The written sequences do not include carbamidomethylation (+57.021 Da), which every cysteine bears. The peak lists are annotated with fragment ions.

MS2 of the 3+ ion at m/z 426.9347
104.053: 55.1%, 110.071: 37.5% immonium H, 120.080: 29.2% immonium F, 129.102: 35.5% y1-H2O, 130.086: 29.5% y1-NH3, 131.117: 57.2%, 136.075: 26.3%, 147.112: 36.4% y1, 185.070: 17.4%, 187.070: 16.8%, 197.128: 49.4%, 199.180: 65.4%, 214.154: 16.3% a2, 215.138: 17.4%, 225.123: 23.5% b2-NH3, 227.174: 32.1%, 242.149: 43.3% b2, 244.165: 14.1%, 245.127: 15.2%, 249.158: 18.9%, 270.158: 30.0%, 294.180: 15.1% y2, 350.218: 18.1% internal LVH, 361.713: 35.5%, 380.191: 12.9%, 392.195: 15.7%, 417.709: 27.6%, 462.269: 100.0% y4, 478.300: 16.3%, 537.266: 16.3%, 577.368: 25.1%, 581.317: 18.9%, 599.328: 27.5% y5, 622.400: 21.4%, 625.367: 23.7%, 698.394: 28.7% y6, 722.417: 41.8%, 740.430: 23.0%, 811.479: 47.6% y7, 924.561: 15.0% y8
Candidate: LQLILVHPAFK (0.99)
Elemental formula: C63H103N15O13
Theoretical neutral mass: 1277.7860 Da
Matched intensity: 42%
Bond coverage: 8 of 10
Protein: Sorting nexin-5-like (LOC116303291, A0A6P8IP58)
Residues: 113-123
Precursor neutral mass: 1277.782 Da
Cleavage: one end was not made by the enzyme
Stretches of unproven order: L1-Q2, P8-A9

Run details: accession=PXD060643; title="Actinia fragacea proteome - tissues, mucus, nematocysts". In terms of species, the sample is from Actinia fragacea. Conditions of this sample: extract: SDT buffer protein extract, trypsin digest. The proteins underwent trypsin digestion. MS2 spectra: HCD, acquired on Q Exactive HF.